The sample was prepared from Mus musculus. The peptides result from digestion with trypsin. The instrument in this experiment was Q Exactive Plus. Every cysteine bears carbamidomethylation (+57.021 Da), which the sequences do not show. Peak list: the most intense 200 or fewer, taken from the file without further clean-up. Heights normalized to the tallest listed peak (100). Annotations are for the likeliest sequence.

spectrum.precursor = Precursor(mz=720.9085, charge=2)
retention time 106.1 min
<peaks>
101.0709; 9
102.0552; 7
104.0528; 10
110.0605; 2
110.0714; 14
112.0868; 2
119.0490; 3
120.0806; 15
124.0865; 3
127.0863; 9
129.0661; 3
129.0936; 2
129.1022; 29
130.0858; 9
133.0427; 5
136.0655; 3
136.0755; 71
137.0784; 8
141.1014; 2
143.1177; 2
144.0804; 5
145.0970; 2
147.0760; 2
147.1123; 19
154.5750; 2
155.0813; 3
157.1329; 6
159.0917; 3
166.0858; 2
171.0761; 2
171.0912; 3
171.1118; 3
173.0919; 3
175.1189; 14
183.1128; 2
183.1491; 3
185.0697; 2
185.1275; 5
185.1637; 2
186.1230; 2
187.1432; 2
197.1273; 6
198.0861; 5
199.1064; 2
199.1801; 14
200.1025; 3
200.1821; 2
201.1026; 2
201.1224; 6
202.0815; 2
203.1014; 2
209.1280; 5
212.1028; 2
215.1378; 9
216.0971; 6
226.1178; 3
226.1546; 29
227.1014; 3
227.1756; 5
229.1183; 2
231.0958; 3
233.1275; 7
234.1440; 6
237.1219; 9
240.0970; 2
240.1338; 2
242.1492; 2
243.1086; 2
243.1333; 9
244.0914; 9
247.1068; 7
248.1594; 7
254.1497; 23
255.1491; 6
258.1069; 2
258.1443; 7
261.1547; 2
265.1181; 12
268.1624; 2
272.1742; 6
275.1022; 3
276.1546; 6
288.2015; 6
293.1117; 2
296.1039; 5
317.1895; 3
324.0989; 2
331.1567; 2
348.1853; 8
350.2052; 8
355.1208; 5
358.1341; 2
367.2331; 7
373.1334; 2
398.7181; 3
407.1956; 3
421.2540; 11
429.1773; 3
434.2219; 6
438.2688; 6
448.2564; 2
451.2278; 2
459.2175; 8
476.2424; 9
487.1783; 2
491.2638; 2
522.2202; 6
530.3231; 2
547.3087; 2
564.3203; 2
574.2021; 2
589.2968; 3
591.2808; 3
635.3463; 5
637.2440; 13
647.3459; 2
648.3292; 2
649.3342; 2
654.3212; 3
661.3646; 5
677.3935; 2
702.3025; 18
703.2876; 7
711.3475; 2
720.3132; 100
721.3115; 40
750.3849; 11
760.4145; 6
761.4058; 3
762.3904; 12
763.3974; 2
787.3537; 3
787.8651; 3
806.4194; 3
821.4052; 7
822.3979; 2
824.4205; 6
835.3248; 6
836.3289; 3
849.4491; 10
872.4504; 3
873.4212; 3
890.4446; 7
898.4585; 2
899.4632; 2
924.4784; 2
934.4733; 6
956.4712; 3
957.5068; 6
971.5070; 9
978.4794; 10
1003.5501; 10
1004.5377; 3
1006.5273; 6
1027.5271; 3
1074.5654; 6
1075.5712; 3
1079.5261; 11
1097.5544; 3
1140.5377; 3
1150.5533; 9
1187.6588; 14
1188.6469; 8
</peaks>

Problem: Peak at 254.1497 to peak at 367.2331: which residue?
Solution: Gap: 113.0834 | Match: leucine or isoleucine (L/I) | Residue mass: 113.0841

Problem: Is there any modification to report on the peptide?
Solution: The answer is yes: an acetaldehyde adduct on the N-terminus.

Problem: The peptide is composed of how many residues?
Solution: Peptide length = 13 residues.

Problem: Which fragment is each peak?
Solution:
y1 147.1123
y2 248.1594
y4 434.2219
y5 547.3087
y7 762.3904
y8 890.4446
y9 1003.5501
y10 1074.5654
y11 1187.6588
b1 155.0813
b2 254.1497
b3 367.2331
b4 438.2688
y1-H2O 129.1022
y1-NH3 130.0858
y8-H2O 872.4504
y8-NH3 873.4212
y12-NH3++ 635.3463
b2-NH3 237.1219
b3-NH3 350.2052
a1 127.0863
a2 226.1546
imm Q 101.0709
y7 iso1 763.3974
y10 iso1 1075.5712

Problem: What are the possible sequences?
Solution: [Delta:H(2)C(2)]-QVLALQSQLADTK (90%)

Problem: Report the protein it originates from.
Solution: Myosin-10 (Myh10, Q61879), residues 1365 to 1377.

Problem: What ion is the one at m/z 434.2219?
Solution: Ion y4 is the peak at m/z 434.2219: the last 4 residues (ADTK), charge 1+.

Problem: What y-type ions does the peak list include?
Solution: y1, y2, y4, y5, y7, y8, y9, y10 and y11.

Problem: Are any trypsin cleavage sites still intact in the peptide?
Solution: There are none.